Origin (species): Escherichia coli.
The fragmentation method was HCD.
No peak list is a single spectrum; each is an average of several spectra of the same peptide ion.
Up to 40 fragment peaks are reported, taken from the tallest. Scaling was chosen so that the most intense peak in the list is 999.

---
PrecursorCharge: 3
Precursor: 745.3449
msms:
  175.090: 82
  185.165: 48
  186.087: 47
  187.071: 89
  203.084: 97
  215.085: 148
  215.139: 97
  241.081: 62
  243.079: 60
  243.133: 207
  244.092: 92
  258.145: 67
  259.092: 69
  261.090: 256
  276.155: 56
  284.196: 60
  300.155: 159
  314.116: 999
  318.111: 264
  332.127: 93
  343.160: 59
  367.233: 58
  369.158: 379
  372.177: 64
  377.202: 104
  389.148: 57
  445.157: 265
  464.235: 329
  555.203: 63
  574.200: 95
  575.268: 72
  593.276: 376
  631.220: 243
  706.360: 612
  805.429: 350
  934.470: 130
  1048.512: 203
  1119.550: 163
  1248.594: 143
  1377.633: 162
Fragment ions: 276.155 is y2 +EK | 377.202 is y3 +T | 464.235 is y4 +S | 593.276 is y5 +E | 706.360 is y6 +I | 805.429 is y7 +V | 934.470 is y8 +E | 1048.512 is y9 +N | 1119.550 is y10 +A | 1248.594 is y11 +E | 1377.633 is y12 +E | 243.079 is b2 +C[+39.9949]V | 314.116 is b3 +A | 445.157 is b4 +M | 574.200 is b5 +E | 631.220 is b6 +G | 258.145 is y2-H2O | 575.268 is y5-H2O | 215.085 is a2 | 175.090 is internal AM-CO | 186.087 is internal AN | 187.071 is internal EG | 203.084 is internal AM | 215.139 is internal IE-CO | 241.081 is internal EE-H2O | 243.133 is internal IE | 244.092 is internal NE | 259.092 is internal EE | 261.090 is internal ME | 284.196 is internal GLI | 300.155 is internal EGL | 318.111 is internal MEG | 332.127 is internal AME | 343.160 is internal NEV | 372.177 is internal IEE | 389.148 is internal AMEG
Match: C[+39.9949]VAMEGLIEEANEVIESTEK 0.99
Mods: cyclised carbamidomethylation on C1 | Protein match: Protein YciF (yciF, P21362) | Taxon: Escherichia coli | Order not fixed by the main ion series: C1-V2, E19-K20